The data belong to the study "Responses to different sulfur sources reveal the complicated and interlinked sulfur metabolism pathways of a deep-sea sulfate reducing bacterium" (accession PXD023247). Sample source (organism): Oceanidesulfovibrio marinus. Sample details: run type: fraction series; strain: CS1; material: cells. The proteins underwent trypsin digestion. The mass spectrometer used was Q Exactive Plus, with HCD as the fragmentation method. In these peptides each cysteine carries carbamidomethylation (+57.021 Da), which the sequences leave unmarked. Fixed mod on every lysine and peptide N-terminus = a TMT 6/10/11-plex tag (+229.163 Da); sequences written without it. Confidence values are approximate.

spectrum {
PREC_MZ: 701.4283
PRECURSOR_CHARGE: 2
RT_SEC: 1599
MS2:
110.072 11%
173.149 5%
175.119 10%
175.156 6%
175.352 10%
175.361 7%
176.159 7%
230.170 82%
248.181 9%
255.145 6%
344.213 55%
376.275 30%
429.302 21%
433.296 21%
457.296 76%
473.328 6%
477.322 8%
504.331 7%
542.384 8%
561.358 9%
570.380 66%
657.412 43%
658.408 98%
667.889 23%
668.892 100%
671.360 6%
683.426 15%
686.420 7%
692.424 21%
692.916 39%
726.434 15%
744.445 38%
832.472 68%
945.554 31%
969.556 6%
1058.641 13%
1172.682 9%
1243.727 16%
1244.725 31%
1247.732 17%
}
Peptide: NLISSPGAGK - 0.99
Molecular formula: C56[13C]8H110N14[15N]2O18
Theoretical neutral mass: 1400.8393 Da
Precursor mass error: +2.0 ppm
Bond coverage: 9 of 9
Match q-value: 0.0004
Organism: Oceanidesulfovibrio marinus
Ions assigned: y5 (658.408); tag ion (230.170); b2 (457.296); y7 (832.472); b3 (570.380); b1 (344.213); b4 (657.412); prec-NH3²⁺ (692.916); b5 (744.445); y8 (945.554); y1 (376.275); a2 (429.302); prec-H2O²⁺ (692.424); y2 (433.296); b5-H2O (726.434); y9 (1058.641); y4 (561.358); a3 (542.384); y3 (504.331); b8 (969.556)